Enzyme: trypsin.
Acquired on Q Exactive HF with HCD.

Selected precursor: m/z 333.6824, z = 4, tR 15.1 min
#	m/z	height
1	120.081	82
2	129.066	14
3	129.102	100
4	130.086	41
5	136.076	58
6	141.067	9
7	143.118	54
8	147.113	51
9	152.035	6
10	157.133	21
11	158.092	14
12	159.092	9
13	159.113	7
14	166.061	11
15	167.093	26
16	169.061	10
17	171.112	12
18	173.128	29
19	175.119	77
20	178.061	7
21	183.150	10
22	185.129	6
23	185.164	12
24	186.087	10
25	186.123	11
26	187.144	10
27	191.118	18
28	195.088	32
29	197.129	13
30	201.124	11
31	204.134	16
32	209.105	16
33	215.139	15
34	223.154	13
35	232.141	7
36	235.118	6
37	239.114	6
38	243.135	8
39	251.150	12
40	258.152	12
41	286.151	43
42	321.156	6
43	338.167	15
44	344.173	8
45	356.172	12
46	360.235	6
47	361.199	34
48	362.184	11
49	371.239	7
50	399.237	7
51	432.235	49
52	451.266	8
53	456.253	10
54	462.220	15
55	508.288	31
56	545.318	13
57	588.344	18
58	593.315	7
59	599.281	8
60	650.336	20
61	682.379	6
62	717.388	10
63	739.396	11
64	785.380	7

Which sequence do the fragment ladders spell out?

Precursor record: m/z 333.6824 | charge 4+ | neutral mass 1330.700 Da.

y ions read from the C-terminal end; the starting point is water plus a proton (19.018):
y1 175.119: +156.101 = R
y2 361.199: +186.080 = W
y3 432.235: +71.036 = A
y4 545.318: +113.083 = L/I
y5 682.379: +137.061 = H
y6 739.396: +57.017 = G
Step from the final y ion to the whole peptide (MH+): 592.31 = residues not identified by this step

Start at 1.007 (a proton) and follow the b series from the N-terminus:
b2 286.151: +285.144 = a gap that could be E + R, or V + W
b3 399.237: +113.086 = L/I
b4 456.253: +57.016 = G
b5 593.315: +137.062 = H
b6 650.336: +57.021 = G

Result: [285.144 Da]LGHGHLAWR, incomplete where a mass is shown. L is written for L/I.

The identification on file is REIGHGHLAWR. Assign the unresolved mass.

285.144 Da is RE, whose residues add up to 285.144.
Its calculated mass is 1330.701 Da, and the precursor gives 1330.700.

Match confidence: firm
Fragment annotation:
m/z 175.119: y1
m/z 432.235: y3
m/z 286.151: b2
m/z 361.199: y2
m/z 650.336: b6
m/z 191.118: b3-H2O^2
m/z 158.092: y1-NH3
m/z 545.318: y4
m/z 258.152: a2
m/z 739.396: y6
m/z 456.253: b4
m/z 159.092: Imm-W
m/z 344.173: y2-NH3
m/z 593.315: b5
m/z 399.237: b3
m/z 371.239: a3
m/z 682.379: y5